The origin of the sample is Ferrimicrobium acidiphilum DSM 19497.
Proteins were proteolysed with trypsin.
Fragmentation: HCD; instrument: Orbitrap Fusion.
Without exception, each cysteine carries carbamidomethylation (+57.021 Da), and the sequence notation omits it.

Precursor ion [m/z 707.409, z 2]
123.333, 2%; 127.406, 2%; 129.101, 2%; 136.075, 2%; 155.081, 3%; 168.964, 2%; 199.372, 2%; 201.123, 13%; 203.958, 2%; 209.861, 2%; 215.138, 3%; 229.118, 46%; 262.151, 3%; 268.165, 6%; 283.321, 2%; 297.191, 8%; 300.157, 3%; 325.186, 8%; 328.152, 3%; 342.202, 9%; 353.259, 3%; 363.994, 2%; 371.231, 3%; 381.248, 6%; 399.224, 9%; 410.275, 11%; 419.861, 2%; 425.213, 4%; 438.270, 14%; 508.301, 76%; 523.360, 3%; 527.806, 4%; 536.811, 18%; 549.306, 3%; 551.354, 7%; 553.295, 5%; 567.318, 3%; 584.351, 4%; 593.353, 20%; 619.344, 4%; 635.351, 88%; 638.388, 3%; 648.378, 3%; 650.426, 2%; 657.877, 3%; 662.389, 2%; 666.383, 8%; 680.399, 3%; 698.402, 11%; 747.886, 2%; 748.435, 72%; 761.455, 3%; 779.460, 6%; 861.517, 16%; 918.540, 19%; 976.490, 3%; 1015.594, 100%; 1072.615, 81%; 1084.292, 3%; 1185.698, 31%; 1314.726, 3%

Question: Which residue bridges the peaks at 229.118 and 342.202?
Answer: The step is 113.084; leucine or isoleucine (L/I) has residue mass 113.084 and matches it.

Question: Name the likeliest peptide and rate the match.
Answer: VELGPGILPIYSR
Probability correct: 0.99
Also possible: none in contention

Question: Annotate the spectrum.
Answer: 136.075 immonium Y, 155.081 int(GP), 201.123 a2, 229.118 b2, 262.151 y2, 268.165 int(LGP), 300.157 int(ELG), 325.186 int(LGPG), 342.202 b3, 371.231 a4, 381.248 int(PGIL), 399.224 b4, 425.213 y3, 508.301 y9^2+, 527.806 y10-H2O^2+, 536.811 y10^2+, 553.295 b6, 584.351 y11-H2O^2+, 593.353 y11^2+, 635.351 y5, 638.388 a7, 657.877 y12^2+, 666.383 b7, 698.402 prec-H2O^2+, 748.435 y6, 761.455 b8-H2O, 779.460 b8, 861.517 y7, 918.540 y8, 1015.594 y9, 1072.615 y10, 1185.698 y11

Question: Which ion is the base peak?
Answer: The peak at m/z 1015.594 belongs to y9, i.e. the last 9 residues (PGILPIYSR), charge 1+.

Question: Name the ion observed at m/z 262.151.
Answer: The identity of the m/z 262.151 peak is y2: the last 2 residues (SR), charge 1+.

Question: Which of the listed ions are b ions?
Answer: b2, b3, b4, b6, b7 and b8.